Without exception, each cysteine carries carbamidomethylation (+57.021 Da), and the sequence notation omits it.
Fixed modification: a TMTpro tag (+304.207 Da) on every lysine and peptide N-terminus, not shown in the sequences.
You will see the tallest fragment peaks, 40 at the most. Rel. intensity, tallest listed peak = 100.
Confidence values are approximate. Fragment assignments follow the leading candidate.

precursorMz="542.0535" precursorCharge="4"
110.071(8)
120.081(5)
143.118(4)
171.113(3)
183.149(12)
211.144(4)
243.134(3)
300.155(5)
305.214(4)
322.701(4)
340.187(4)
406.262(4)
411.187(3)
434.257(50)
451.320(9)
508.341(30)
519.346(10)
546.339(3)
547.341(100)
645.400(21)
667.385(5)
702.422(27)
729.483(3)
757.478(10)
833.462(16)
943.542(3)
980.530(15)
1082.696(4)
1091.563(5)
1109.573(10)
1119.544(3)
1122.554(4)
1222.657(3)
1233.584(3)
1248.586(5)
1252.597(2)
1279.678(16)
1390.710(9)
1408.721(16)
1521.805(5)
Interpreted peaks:
* 451.32 = y1
* 508.34 = y2
* 645.40 = y3
* 702.42 = y4
* 833.46 = y5
* 980.53 = y6
* 1109.57 = y7
* 1222.66 = y8
* 1279.68 = y9
* 1408.72 = y10
* 1521.81 = y11
* 434.26 = b1
* 547.34 = b2
* 757.48 = b4
* 943.54 = b6
* 1091.56 = y7-H2O
* 1390.71 = y10-H2O
* 406.26 = a1
* 519.35 = a2
* 729.48 = a4
* 143.12 = int GL-CO
* 171.11 = int GL
* 183.15 = int IP-CO
* 211.14 = int IP
* 243.13 = int IE
* 300.16 = int IEG
* 340.19 = int PIE
* 110.07 = immonium H
* 120.08 = immonium F
* 305.21 = tag ion
Matches:
  EIPIEGLEFMGHGK - secure, 99%
Theoretical neutral mass: 2164.1848 Da | Error: +0.1 ppm | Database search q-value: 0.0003 | Organism: Rattus norvegicus | Observed mass: 2164.185 Da

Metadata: Sample source (organism): Rattus norvegicus. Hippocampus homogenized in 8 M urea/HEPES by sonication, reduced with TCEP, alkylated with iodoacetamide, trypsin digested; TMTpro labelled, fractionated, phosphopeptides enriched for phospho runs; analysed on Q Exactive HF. Experimental condition: material: hippocampus; time: aged (70 weeks old at start); tmt mix: ethanol gavage and water gavage rats; fraction: 2. Digest: trypsin. The measurements were made on Q Exactive HF.